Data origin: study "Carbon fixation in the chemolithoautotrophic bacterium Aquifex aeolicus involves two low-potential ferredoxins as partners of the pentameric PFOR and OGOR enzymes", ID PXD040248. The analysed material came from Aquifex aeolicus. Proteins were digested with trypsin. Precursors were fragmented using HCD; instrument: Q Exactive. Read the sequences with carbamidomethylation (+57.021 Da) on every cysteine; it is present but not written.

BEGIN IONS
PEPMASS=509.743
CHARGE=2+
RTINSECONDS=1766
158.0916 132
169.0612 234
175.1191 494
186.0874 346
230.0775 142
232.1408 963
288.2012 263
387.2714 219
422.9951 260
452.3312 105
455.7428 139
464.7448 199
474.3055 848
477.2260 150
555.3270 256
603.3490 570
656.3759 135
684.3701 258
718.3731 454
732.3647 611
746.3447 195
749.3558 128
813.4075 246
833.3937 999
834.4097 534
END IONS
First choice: ANDDESVIR
Est. probability: 0.99
Mods: none | Chemical formula: C40H67N13O18 | Calculated mass: 1017.4727 Da | Matched intensity: 53% | Bonds covered: 7 of 8 | Taxon: Aquifex aeolicus | Observed mass: 1017.471 Da
Peaks accounted for:
a2	158.0916
b2-NH3	169.0612
y1	175.1191
b2	186.0874
internal ND	230.0775
y2	288.2012
y3	387.2714
y4	474.3055
y5	603.3490
y6	718.3731
y7	833.3937